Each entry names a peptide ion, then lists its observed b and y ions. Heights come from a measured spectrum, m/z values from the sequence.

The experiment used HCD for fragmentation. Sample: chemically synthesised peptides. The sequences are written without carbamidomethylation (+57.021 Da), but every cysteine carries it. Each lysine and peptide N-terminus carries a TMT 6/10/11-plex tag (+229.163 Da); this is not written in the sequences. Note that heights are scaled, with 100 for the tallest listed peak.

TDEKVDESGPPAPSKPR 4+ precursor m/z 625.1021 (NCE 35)
710.372 ... 100% <b9^2>;
573.824 ... 86% <b6^2>;
446.245 ... 43% <b2>;
813.514 ... 43% <y5>;
981.604 ... 43% <y7>;
175.119 ... 29% <y1>;
407.261 ... 29% <y5^2>;
516.310 ... 29% <b5^2>;
539.832 ... 29% <y8^2>;
638.345 ... 29% <b7^2>;
676.380 ... 29% <y11^2>;
775.096 ... 29% <b16^3>;
272.172 ... 14% <y2>;
466.776 ... 14% <b4^2>;
611.859 ... 14% <y10^2>;
681.861 ... 14% <b8^2>;
684.721 ... 14% <y15^3>

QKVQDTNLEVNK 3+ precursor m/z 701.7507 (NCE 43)
529.324 ... 100% <b5^2>;
490.319 ... 59% <y2>;
636.869 ... 56% <b7^2>;
376.276 ... 53% <y1>;
589.387 ... 36% <y3>;
471.810 ... 21% <b4^2>;
718.430 ... 19% <y4>;
407.781 ... 18% <b3^2>;
579.848 ... 18% <b6^2>;
715.487 ... 11% <b2>;
693.411 ... 9% <b8^2>;
757.933 ... 9% <b9^2>;
831.514 ... 7% <y5>;
1057.641 ... 7% <b5>;
814.555 ... 5% <b3>;
1046.604 ... 4% <y7>;
1272.731 ... 4% <b7>;
942.614 ... 3% <b4>;
945.557 ... 3% <y6>;
1161.631 ... 2% <y8>;
873.512 ... 1% <y11^2>

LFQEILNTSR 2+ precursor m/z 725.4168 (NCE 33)
343.254 ... 100% <b1>;
703.410 ... 70% <y6>;
747.424 ... 63% <b4>;
1107.579 ... 58% <y9>;
175.119 ... 50% <y1>;
860.508 ... 44% <b5>;
490.323 ... 41% <b2>;
973.592 ... 26% <b6>;
960.511 ... 22% <y8>;
618.381 ... 21% <b3>;
832.452 ... 17% <y7>;
590.326 ... 13% <y5>;
1087.635 ... 13% <b7>;
262.151 ... 12% <y2>;
477.242 ... 12% <y4>;
363.199 ... 10% <y3>;
1275.715 ... 9% <b9>;
1188.683 ... 5% <b8>

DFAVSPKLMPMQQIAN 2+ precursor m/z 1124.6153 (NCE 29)
966.528 ... 100% <b13^2>;
1023.070 ... 93% <b14^2>;
1058.589 ... 72% <b15^2>;
724.423 ... 57% <b9^2>;
902.499 ... 44% <b12^2>;
662.371 ... 41% <b4>;
749.403 ... 37% <b5>;
1447.838 ... 33% <b9>;
801.392 ... 27% <y7>;
345.197 ... 26% <b1>;
563.303 ... 24% <b3>;
658.903 ... 20% <b8^2>;
1316.798 ... 19% <b8>;
838.469 ... 18% <b11^2>;
952.520 ... 15% <y15^2>;
492.266 ... 14% <b2>;
750.417 ... 12% <y11^2>;
1499.828 ... 10% <y11>;
1203.714 ... 9% <b7>;
932.433 ... 8% <y8>;
1586.860 ... 8% <y12>;
772.949 ... 6% <b10^2>;
573.299 ... 5% <y5>;
204.098 ... 4% <y2>;
445.241 ... 4% <y4>;
133.061 ... 3% <y1>

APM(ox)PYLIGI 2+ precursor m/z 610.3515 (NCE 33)
545.295 ... 100% <b3>;
918.496 ... 43% <b6>;
805.412 ... 33% <b5>;
919.496 ... 18% <y8>;
189.123 ... 12% <y2>;
302.207 ... 11% <y3>;
132.102 ... 9% <y1>;
301.207 ... 5% <b1>;
1031.580 ... 4% <b7>;
1088.601 ... 3% <b8>

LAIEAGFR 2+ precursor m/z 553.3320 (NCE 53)
175.119 ... 100% <y1>;
414.291 ... 97% <b2>;
343.254 ... 79% <b1>;
527.375 ... 34% <b3>;
656.418 ... 29% <b4>;
450.246 ... 28% <y4>;
322.187 ... 7% <y2>;
379.209 ... 7% <y3>;
727.455 ... 6% <b5>;
763.410 ... 4% <y7>;
579.289 ... 3% <y5>;
692.373 ... 2% <y6>;
784.477 ... 2% <b6>